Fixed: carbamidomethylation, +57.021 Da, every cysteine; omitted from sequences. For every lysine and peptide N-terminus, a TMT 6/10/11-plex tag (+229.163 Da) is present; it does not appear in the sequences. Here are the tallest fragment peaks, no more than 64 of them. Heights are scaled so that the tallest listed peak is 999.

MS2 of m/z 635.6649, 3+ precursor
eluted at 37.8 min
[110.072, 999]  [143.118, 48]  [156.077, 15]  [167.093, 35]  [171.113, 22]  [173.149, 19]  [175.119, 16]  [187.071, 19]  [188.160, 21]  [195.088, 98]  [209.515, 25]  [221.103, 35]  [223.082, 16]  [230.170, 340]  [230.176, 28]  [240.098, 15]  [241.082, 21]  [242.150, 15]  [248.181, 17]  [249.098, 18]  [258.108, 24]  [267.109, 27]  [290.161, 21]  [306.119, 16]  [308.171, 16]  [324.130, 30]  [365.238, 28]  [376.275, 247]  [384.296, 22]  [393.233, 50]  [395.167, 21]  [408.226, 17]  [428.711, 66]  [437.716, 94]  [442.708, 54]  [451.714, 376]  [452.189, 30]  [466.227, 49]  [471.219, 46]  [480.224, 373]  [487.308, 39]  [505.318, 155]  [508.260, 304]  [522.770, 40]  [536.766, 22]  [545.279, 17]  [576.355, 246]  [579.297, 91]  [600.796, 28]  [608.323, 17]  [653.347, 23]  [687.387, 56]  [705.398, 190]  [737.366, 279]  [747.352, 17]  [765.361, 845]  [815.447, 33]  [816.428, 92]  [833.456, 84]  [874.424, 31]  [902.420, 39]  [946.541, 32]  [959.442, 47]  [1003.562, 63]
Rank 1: YDAGEHGLQEAEK
Conf.: 99%
Precursor error: +2.5 ppm
Source protein: Ubiquitin carboxyl-terminal hydrolase 7 (USP7, Q93009)
Location: 379-391
Taxon: Homo sapiens
Residues whose order the peaks leave open: G4-E5
Peak annotations: 110.07 = immonium H; 143.12 = int GL-28; 167.09 = int HG-28; 171.11 = int GL; 187.07 = int DA; 195.09 = int HG; 230.17 = whole tag; 240.10 = int QE-18; 242.15 = int LQ; 249.10 = int EH-18; 258.11 = int QE; 267.11 = int EH; 306.12 = int GEH-18; 308.17 = int HGL; 324.13 = int GEH; 365.24 = a1; 376.28 = y1; 393.23 = b1; 395.17 = int AGEH; 408.23 = y5-18^2; 442.71 = b6-18^2; 451.71 = b6^2; 471.22 = b7-18^2; 480.22 = b7^2; 487.31 = y2-18; 505.32 = y2; 508.26 = b2; 536.77 = b8^2; 576.36 = y3; 579.30 = b3; 600.80 = b9^2; 687.39 = y4-18; 705.40 = y4; 737.37 = a5; 747.35 = b5-18; 765.36 = b5; 815.45 = y5-18; 816.43 = y5-17; 833.46 = y5; 874.42 = a6; 902.42 = b6; 946.54 = y6; 959.44 = b7; 1003.56 = y7

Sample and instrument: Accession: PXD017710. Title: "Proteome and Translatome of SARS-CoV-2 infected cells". Taxonomy: Homo sapiens. Digest: trypsin. Acquisition details: instrument Q Exactive HF, fragmentation HCD.